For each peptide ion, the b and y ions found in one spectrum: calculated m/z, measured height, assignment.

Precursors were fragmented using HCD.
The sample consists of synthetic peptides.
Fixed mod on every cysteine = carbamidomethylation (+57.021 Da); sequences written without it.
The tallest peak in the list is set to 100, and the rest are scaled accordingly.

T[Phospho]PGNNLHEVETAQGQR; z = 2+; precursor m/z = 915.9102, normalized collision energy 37
peak 175.119 I=19 [y1]
peak 360.199 I=10 [y3]
peak 488.258 I=10 [y4]
peak 559.295 I=11 [y5]
peak 577.781 I=20 [y10^2]
peak 634.323 I=7 [y11^2]
peak 660.342 I=36 [y6]
peak 748.366 I=19 [y13^2]
peak 776.877 I=12 [y14^2]
peak 789.385 I=42 [y7]
peak 825.403 I=37 [y15^2]
peak 888.453 I=73 [y8]
peak 1017.496 I=98 [y9]
peak 1154.555 I=100 [y10]
peak 1267.639 I=23 [y11]
peak 1495.725 I=18 [y13]

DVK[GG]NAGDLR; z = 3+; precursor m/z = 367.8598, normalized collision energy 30
peak 175.119 I=15 [y1]
peak 215.103 I=7 [b2]
peak 288.203 I=100 [y2]
peak 403.230 I=13 [y3]
peak 444.238 I=2 [y7^2]
peak 457.241 I=6 [b3]
peak 460.251 I=36 [y4]
peak 531.289 I=21 [y5]
peak 571.283 I=1 [b4]
peak 645.331 I=17 [y6]

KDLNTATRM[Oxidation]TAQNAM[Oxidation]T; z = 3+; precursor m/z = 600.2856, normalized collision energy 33
peak 120.066 I=47 [y1]
peak 244.129 I=13 [b2]
peak 267.101 I=60 [y2]
peak 322.174 I=4 [b6^2]
peak 338.138 I=6 [y3]
peak 357.213 I=8 [b3]
peak 450.749 I=3 [b8^2]
peak 452.181 I=2 [y4]
peak 471.256 I=3 [b4]
peak 524.266 I=6 [b9^2]
peak 572.304 I=5 [b5]
peak 574.790 I=17 [b10^2]
peak 610.309 I=43 [b11^2]
peak 643.341 I=5 [b6]
peak 674.338 I=55 [b12^2]
peak 731.359 I=100 [b13^2]
peak 766.878 I=66 [b14^2]
peak 840.396 I=6 [b15^2]
peak 900.490 I=1 [b8]
peak 1219.610 I=2 [b11]

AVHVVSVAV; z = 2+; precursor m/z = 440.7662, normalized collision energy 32
peak 118.086 I=100 [y1]
peak 171.113 I=7 [b2]
peak 189.123 I=63 [y2]
peak 297.174 I=2 [b6^2]
peak 308.172 I=99 [b3]
peak 407.240 I=92 [b4]
peak 506.309 I=54 [b5]
peak 593.341 I=66 [b6]
peak 692.409 I=16 [b7]
peak 763.446 I=13 [b8]